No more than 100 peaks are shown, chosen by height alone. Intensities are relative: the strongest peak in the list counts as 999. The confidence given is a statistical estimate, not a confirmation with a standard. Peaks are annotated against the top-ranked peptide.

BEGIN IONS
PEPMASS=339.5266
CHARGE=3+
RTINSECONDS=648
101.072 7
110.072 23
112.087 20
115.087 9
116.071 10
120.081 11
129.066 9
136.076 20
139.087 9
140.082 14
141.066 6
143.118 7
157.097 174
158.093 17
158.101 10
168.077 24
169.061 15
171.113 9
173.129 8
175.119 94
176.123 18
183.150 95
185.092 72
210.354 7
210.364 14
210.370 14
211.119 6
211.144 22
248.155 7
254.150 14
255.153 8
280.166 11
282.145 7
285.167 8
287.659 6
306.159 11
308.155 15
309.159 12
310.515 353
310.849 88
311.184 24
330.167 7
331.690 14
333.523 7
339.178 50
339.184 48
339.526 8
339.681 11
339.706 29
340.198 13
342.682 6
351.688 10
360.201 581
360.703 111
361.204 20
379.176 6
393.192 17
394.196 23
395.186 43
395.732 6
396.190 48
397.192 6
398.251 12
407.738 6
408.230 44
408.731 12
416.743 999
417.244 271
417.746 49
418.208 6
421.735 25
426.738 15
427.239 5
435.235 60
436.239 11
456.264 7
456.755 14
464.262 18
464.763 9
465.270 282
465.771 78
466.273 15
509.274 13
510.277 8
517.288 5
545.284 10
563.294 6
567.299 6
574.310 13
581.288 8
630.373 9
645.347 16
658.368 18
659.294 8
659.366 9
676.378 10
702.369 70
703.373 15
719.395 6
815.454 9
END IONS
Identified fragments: 101.07 is internal-GA-CO, 112.09 is immonium R-NH3, 129.07 is internal-GA, 136.08 is immonium Y, 143.12 is internal-LG-CO, 157.10 is a2, 158.09 is y1-NH3, 158.10 is a2 isotope, 171.11 is internal-LG, 175.12 is y1, 176.12 is y1 isotope, 183.15 is internal-PL-CO, 185.09 is b2, 211.14 is internal-PL, 280.17 is b3-H2O, 285.17 is internal-GAR, 287.66 is y4-NH3^2, 310.52 is y8^3, 310.85 is y8^3 isotope, 311.18 is y8^3 2nd isotope, 331.69 is y5^2, 333.52 is precursor-H2O^3, 339.53 is precursor^3, 351.69 is y6-NH3^2, 360.20 is y6^2, 360.70 is y6^2 isotope, 361.20 is y6^2 2nd isotope, 398.25 is internal-LGAR, 416.74 is y7^2, 417.24 is y7^2 isotope, 417.75 is y7^2 2nd isotope, 418.21 is y3-NH3, 435.24 is y3, 436.24 is y3 isotope, 456.76 is y8-NH3^2, 465.27 is y8^2, 465.77 is y8^2 isotope, 466.27 is y8^2 2nd isotope, 574.31 is y4-NH3, 645.35 is y5-NH3, 702.37 is y6-NH3, 703.37 is y6-NH3 isotope, 719.40 is y6, 815.45 is y7-NH3
Hits:
1. SPLGARPYR - 99%
Monoisotopic mass: 1015.5563 Da
Mass error: +1.6 ppm
Matched intensity: 82%
Precursor neutral mass: 1015.558 Da
Order not shown by the fragments: A5-R6, P7-Y8

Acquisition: Species sampled: Homo sapiens. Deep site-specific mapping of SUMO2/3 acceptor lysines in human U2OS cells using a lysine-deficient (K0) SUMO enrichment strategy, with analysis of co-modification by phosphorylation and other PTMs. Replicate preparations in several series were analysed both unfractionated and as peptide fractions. Conditions of this sample: strain: U2OS; material: cells; method: Q Exactive HF; fraction: F6. Protein cleavage by trypsin. Fragmentation: HCD.